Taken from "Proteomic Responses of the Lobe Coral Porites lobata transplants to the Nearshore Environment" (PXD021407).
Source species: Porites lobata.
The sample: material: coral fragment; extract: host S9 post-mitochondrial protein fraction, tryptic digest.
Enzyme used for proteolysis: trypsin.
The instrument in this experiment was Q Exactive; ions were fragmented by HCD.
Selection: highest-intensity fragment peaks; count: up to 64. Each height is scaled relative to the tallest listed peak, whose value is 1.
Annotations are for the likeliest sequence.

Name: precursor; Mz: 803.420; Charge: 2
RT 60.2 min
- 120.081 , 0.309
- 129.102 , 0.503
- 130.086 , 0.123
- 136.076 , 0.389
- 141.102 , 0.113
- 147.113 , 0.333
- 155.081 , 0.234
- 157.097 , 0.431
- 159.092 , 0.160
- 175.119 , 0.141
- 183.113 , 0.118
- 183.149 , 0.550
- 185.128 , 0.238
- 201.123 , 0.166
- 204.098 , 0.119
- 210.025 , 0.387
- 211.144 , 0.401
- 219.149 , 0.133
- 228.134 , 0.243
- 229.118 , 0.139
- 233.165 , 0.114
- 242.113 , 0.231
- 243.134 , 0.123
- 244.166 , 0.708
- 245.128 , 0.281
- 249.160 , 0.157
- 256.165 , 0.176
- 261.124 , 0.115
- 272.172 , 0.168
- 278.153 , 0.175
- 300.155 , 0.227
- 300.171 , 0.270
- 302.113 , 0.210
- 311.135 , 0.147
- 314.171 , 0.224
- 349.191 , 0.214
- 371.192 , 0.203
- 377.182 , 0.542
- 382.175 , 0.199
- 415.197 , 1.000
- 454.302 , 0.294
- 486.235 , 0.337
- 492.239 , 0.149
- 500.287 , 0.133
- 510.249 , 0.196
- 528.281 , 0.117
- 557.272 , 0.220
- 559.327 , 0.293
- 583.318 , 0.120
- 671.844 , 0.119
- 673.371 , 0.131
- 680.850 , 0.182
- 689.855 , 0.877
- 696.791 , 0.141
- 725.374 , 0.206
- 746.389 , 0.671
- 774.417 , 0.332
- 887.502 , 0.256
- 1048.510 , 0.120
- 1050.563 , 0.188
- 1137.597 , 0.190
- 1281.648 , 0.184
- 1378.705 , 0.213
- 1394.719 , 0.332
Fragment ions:
y1: 147.113
y2: 278.153
y3: 349.191
y5: 559.327
y6: 673.371
y7: 774.417
y8: 887.502
y9: 1050.563
y10: 1137.597
y12: 1281.648
y13: 1378.705
y13++: 689.855
y14++: 725.374
b2: 157.097
b3: 228.134
y1-NH3: 130.086
y2-NH3: 261.124
y13-H2O++: 680.850
a2: 129.102
internal PGS: 242.113
immonium Y: 136.076
Likeliest peptide: GVAPGSSYLTNPIAMK [high]
Mods: none; Elemental formula: C71H116N18O22S; Calculated mass: 1604.8232 Da; Precursor neutral mass: 1604.825 Da; Peptide ends: one end was not made by the enzyme